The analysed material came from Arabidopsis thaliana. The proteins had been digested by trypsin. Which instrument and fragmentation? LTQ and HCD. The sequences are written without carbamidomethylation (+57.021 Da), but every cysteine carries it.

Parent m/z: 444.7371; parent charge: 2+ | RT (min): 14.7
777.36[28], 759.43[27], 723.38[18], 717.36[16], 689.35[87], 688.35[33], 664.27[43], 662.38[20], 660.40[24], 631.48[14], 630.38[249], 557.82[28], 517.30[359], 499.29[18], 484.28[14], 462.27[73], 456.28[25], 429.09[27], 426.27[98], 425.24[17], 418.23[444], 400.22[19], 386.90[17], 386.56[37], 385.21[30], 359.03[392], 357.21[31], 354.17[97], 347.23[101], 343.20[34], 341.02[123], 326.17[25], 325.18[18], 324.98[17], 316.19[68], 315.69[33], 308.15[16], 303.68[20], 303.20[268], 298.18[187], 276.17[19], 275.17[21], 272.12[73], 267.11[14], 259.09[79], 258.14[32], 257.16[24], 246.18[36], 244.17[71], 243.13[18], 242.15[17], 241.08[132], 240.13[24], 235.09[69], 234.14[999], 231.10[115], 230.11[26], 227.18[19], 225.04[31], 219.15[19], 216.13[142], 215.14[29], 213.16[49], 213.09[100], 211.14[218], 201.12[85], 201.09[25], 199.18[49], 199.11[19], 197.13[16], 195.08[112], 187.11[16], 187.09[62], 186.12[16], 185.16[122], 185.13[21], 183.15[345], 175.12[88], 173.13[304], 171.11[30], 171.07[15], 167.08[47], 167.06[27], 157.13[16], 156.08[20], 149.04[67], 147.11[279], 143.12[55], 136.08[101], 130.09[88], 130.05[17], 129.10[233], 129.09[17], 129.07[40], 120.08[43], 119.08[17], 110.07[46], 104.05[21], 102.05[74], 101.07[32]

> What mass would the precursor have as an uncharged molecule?
The calculation (m/z − 1.00728) × 2 returns 887.460 Da.

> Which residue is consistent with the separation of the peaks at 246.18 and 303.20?
gap=57.02; residue=glycine (G); residue mass=57.02

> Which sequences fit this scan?
EELVDGVK
Probability correct: 0.99
Next best: none found

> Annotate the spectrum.
102.05 [a1+], 129.10 [y1-H2O+], 130.09 [y1-NH3+], 147.11 [y1+], 231.10 [a2+], 241.08 [b2-H2O+], 246.18 [y2+], 259.09 [b2+], 272.12 [internal VDG], 303.20 [y3+], 315.69 [y6++], 354.17 [b3-H2O+], 385.21 [internal LVDG], 400.22 [y4-H2O+], 418.23 [y4+], 499.29 [y5-H2O+], 517.30 [y5+], 630.38 [y6+], 759.43 [y7+]

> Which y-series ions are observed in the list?
y1, y2, y3, y4, y5, y6 and y7.

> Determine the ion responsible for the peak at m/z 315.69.
Identity of m/z 315.69: y6++ - the last 6 residues (LVDGVK), charge 2+.

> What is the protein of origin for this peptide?
Sucrose synthase 1 (SUS1, P49040), residues 122 to 129; it is shared, with other genes numbering 4.

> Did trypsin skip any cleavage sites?
None present.